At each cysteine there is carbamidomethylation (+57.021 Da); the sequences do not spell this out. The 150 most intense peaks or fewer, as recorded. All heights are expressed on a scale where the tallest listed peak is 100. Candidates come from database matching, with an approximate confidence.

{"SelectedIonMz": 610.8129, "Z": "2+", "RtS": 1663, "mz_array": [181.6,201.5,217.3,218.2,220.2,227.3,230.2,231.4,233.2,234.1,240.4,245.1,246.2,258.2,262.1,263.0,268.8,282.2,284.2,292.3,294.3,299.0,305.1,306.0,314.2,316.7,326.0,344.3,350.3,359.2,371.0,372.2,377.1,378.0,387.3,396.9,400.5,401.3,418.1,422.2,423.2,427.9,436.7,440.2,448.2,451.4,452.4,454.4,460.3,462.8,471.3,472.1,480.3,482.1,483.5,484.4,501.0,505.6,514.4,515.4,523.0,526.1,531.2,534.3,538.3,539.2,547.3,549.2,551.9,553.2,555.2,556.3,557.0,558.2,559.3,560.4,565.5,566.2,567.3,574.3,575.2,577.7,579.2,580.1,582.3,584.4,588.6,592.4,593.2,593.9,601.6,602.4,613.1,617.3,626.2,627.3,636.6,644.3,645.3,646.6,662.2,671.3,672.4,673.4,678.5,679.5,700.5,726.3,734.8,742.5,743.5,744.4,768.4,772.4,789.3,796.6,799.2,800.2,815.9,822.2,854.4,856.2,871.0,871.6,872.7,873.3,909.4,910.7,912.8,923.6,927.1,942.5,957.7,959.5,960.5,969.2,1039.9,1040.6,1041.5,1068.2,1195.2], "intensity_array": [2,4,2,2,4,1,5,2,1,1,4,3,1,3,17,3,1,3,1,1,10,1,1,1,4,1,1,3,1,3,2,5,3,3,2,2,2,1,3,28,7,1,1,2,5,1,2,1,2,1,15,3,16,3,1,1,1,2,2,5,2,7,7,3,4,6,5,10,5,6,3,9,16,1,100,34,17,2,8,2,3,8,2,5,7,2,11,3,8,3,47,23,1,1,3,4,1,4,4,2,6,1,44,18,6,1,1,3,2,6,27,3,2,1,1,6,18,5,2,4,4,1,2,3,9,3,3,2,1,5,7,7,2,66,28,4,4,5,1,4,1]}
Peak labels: 294.3 -> y2 +LR[Label:13C(6)]; 422.2 -> y3 +Q; 559.3 -> y4 +H; 672.4 -> y5 +I; 743.5 -> y6 +A; 872.7 -> y7 +E; 959.5 -> y8 +S; 480.3 -> y8(2+); 262.1 -> b2 +TC; 549.2 -> b5 +SEA; 662.2 -> b6 +I; 1040.6 -> b9 +HQL; 854.4 -> y7-H2O; 942.5 -> y8-NH3; 471.3 -> y8-H2O(2+); 531.2 -> b5-H2O; 644.3 -> b6-H2O; 909.4 -> b8-H2O; 601.6 -> p-H2O(2+); 423.2 -> y3 13C; 560.4 -> y4 13C; 673.4 -> y5 13C; 744.4 -> y6 13C; 960.5 -> y8 13C; 1041.5 -> b9 13C
Putative peptide: TCSEAIHQLR[Label:13C(6)]
Estimated probability: 99%
Molecular formula: C43[13C]6H83N17O17S
Protein: Syntaxin-18 (Stx18, Q8VDS8)
Order not fixed by the main ion series: T1-C2

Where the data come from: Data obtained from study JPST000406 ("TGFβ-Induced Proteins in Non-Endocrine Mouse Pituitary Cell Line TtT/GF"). Sampled organism(s): Mus musculus. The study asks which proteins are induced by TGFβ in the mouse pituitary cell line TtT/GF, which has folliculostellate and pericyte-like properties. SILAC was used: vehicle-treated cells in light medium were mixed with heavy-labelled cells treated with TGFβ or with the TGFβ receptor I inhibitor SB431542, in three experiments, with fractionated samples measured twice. Experimental condition: strain: TtT/GF; material: cultured cells; silac mix: vehicle (light) and TGFβ (heavy); fraction: fraction 14. The peptides come from proteins digested with trypsin. Recorded on LTQ Orbitrap. Fragments were measured at unit resolution, so match them within 0.5 m/z.